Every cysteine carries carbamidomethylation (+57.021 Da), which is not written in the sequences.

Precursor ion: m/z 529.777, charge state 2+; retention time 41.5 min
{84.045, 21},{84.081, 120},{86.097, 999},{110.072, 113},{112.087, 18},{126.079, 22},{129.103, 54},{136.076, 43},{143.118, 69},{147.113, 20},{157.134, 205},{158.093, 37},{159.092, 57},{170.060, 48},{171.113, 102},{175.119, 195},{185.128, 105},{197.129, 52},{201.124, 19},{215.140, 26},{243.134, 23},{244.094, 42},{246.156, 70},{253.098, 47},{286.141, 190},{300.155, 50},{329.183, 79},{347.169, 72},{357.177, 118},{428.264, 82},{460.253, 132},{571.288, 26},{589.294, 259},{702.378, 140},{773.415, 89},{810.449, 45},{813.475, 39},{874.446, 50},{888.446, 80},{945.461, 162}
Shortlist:
* LGDAIEIGDR, 80%
* LGDALEIGDR, 15%
The sequence fits with Ile and with Leu.
Assigned peaks for the leading candidate:
175.119	y_1
347.169	y_3
460.253	y_4
589.294	y_5
702.378	y_6
773.415	y_7
888.446	y_8
945.461	y_9
171.113	b_2
286.141	b_3
357.177	b_4
158.093	y_1-NH3
571.288	y_5-H2O
143.118	a_2
329.183	a_4
157.134	internal-AI-CO
185.128	internal-AI
215.140	internal-IE-CO
243.134	internal-IE
244.094	internal-GDA
300.155	internal-DAI
84.045	imm E-H2O
86.097	imm L/I
112.087	imm R-NH3

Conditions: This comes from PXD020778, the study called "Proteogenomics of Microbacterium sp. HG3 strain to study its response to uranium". This one is from Microbacterium sp. Conditions of this sample: strain: HG3. Cleavage enzyme: trypsin. Tandem mass spectra were obtained on Q Exactive HF.